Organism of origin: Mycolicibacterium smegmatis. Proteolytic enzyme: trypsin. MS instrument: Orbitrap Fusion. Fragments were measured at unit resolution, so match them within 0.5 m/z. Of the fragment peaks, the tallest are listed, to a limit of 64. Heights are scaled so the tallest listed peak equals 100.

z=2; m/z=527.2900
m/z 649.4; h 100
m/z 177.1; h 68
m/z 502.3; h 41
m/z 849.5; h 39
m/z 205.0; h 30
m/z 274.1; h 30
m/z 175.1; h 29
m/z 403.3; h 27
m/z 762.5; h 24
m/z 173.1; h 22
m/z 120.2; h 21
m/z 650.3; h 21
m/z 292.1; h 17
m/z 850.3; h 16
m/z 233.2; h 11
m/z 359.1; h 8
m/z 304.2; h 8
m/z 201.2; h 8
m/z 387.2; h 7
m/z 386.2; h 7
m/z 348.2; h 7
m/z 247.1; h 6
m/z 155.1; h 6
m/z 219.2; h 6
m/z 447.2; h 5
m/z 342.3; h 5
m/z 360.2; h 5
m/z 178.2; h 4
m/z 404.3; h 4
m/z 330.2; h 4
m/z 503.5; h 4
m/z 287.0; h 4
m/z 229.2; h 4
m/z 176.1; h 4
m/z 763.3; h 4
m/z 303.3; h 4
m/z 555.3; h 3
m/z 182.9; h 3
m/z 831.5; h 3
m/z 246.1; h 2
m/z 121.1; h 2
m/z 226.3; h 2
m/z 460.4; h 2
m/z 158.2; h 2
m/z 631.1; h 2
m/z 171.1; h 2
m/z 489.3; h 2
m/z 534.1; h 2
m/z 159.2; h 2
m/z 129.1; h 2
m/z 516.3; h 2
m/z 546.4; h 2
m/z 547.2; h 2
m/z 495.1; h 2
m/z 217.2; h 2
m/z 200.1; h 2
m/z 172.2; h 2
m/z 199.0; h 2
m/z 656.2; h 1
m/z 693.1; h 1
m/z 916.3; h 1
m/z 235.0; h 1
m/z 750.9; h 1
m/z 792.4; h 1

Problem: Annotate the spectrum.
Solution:
m/z 175.1: y1 +R
m/z 304.2: y2 +E
m/z 403.3: y3 +V
m/z 502.3: y4 +V
m/z 649.4: y5 +F
m/z 762.5: y6 +L
m/z 849.5: y7 +S
m/z 205.0: b2 +GF
m/z 292.1: b3 +S
m/z 158.2: y1-NH3
m/z 386.2: y3-NH3
m/z 831.5: y7-H2O
m/z 274.1: b3-H2O
m/z 387.2: b4-H2O
m/z 177.1: a2
m/z 120.2: Imm-F
m/z 404.3: y3 13C
m/z 503.5: y4 13C
m/z 650.3: y5 13C
m/z 850.3: y7 13C

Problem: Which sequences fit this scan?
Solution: GFSLFVVER (0.99)

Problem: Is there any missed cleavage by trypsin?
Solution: No missed sites.